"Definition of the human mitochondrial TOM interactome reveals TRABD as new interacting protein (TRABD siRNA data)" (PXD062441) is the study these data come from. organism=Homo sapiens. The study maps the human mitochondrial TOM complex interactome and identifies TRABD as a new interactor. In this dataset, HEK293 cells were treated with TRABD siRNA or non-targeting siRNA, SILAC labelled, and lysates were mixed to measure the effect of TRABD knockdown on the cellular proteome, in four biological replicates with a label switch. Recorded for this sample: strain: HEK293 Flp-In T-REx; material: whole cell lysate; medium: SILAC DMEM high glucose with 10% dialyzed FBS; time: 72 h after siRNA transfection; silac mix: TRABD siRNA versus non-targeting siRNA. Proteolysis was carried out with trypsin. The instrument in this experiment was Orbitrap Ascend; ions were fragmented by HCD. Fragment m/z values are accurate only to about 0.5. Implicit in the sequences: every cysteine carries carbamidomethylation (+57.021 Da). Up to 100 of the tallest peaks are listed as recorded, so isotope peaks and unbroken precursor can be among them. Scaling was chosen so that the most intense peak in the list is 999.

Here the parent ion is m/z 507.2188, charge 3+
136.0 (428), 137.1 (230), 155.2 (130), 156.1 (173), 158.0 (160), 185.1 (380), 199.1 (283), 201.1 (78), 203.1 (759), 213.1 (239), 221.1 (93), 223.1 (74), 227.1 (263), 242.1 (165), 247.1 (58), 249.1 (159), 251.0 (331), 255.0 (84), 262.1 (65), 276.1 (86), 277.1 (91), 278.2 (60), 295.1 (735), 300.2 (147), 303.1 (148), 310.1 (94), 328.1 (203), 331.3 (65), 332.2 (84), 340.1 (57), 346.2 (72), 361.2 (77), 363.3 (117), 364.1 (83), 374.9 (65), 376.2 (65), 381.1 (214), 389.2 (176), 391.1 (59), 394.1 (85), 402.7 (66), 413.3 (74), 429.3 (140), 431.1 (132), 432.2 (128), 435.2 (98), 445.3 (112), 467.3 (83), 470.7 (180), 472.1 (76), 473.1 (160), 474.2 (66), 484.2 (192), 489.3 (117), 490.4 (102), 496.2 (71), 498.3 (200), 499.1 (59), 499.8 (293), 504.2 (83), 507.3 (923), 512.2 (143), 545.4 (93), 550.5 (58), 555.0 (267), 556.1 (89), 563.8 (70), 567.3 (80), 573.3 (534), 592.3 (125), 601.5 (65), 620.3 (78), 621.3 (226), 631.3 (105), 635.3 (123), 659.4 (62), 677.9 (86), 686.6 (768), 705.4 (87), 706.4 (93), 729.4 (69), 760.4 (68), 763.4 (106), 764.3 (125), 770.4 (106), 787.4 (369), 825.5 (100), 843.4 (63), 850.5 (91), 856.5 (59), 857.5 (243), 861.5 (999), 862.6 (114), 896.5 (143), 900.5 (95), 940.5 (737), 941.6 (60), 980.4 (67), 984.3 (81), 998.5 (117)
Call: FMDQHPEMDFSK(+8.01)
How sure: 99%
PTMs: a heavy SILAC label on K12 | Chemical formula: C60[13C]6H94N14[15N]2O21S2 | Calculated mass: 1518.6363 Da | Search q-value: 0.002 | From protein: Nuclear migration protein nudC (NUDC, Q9Y266) | Residues: 316-327 | Species: Homo sapiens
Identified fragments: y1 at 155.2, y2 at 242.1, y3 at 389.2, y4 at 504.2, y5 at 635.3, y6 at 764.3, y7 at 861.5, y7++ at 431.1, y8 at 998.5, y9++ at 563.8, y10++ at 621.3, y11++ at 686.6, b3 at 394.1, b5 at 659.4, y8-H2O at 980.4, a2 at 251.0, y8++ or b8-H2O++ at 499.8, y7 iso1 at 862.6